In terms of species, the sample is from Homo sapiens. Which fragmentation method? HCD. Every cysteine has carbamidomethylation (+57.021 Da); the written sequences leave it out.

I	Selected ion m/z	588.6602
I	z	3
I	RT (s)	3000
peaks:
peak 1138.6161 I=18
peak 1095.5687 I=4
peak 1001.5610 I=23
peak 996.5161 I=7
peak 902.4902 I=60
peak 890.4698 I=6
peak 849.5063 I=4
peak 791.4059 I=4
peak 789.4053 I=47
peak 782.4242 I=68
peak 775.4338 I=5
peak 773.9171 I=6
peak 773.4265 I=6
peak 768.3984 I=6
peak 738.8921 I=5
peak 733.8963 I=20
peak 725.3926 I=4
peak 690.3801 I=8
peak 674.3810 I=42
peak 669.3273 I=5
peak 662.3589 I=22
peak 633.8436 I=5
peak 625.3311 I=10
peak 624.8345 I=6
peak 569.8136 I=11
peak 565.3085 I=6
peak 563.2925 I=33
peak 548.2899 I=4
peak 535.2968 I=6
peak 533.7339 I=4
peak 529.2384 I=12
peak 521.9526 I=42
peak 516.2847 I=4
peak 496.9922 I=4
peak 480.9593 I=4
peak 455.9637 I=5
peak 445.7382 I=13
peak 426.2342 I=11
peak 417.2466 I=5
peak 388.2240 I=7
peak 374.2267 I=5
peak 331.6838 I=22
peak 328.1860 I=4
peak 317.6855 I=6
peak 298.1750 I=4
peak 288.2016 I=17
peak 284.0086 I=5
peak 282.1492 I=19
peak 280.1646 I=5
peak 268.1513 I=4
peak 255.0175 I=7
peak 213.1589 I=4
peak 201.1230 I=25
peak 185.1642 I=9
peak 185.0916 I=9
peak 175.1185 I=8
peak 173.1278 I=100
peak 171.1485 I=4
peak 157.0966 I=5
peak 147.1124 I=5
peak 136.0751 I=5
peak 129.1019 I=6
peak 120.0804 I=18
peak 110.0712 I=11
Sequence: SLPSIQHVIDSGLELR
Assignment confidence: 99%
Elemental formula: C77H130N22O25
Calculated monoisotopic mass: 1762.9577 Da
Intensity explained: 75%
Bond coverage: 12 of 15
Protein: ATP-dependent RNA helicase homolog DQX1 (DQX1, Q8TE96)
Species: Homo sapiens
Order not shown by the fragments: S1-L2, S11-L13
Matched peaks:
ion	m/z
a2	173.1278
y14^2	782.4242
y8	902.4902
y7	789.4053
y14^3	521.9526
y6	674.3810
internal PSIQH	563.2925
b2	201.1230
y9	1001.5610
internal PSIQHV	662.3589
y13^2	733.8963
y10	1138.6161
y2	288.2016
internal PSIQ	426.2342
imm H	110.0712
y10^2	569.8136
y11-NH3^2	625.3311
internal VI-CO	185.1642
internal PS	185.0916
y12^2	690.3801
y1	175.1185
y11-H2O^2	624.8345
y14-NH3^2	773.9171
y14-H2O^2	773.4265
y3	417.2466
b3-H2O	280.1646
b14^2	738.8921
internal PS-CO	157.0966
y11^2	633.8436
internal VID	328.1860
b3	298.1750
y13-NH3^2	725.3926
internal VI	213.1589